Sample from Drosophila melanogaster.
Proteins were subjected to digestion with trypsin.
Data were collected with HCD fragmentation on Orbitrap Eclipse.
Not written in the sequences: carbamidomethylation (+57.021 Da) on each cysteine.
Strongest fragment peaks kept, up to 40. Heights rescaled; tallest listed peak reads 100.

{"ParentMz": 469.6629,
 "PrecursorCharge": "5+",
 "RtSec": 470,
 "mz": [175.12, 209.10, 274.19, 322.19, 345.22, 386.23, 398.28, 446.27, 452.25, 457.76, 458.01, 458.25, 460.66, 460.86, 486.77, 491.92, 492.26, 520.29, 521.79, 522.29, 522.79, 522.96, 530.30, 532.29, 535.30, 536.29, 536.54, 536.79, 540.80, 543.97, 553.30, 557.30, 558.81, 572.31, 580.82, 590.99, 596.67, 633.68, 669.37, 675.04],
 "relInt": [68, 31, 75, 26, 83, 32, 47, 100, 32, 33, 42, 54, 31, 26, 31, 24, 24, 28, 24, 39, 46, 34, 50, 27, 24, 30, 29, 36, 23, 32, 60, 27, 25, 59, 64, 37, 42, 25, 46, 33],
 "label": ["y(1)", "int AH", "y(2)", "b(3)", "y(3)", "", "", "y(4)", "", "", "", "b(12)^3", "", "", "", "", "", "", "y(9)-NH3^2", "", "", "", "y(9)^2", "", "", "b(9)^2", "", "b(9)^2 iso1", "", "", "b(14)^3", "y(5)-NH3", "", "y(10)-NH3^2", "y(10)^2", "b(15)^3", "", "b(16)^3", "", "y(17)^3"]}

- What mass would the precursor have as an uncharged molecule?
  First m/z − 1.00728, then × 5: 2343.278 Da.

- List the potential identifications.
    LAHYNKRSTITSREIQTAVR: 99%

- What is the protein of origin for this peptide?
  Histone H2B (His2B, P02283), residues 78 to 97.

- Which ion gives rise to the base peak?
  Peak at m/z 446.27, assigned y(4): the last 4 residues (TAVR), charge 1+.

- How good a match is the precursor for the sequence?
  Against the calculated m/z of 469.6627, the error is +0.4 ppm.

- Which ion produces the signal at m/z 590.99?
  The ion at m/z 590.99 is b(15)^3, corresponding to the first 15 residues (LAHYNKRSTITSREI), charge 3+.